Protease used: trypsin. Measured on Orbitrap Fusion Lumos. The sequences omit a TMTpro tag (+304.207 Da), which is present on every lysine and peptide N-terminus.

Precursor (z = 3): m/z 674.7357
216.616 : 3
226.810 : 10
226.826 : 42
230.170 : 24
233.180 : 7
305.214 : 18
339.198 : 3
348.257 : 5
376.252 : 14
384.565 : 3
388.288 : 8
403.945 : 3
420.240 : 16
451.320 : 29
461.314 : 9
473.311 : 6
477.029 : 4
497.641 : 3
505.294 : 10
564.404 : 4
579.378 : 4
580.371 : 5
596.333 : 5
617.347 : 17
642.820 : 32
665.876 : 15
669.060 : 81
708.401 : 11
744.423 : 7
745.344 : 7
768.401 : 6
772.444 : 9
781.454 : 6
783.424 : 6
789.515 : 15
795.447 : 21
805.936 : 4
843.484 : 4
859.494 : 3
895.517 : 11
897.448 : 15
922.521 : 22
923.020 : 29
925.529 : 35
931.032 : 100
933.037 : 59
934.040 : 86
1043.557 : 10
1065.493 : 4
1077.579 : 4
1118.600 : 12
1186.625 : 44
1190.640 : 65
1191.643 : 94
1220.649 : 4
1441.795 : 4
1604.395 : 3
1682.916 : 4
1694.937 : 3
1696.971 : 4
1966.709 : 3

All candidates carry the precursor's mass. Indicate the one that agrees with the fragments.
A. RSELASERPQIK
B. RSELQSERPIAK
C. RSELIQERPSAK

A (RSELASERPQIK).

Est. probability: 99%
Annotated peaks:
- 451.320: y_1
- 564.404: y_2
- 789.515: y_4
- 473.311: y_5++
- 781.454: y_11++
- 461.314: b_1
- 339.198: b_3++
- 1077.579: b_7
- 617.347: b_8++
- 665.876: b_9++
- 772.444: y_11-H2O++
- 669.060: precursor-NH3+++
- 305.214: intact tag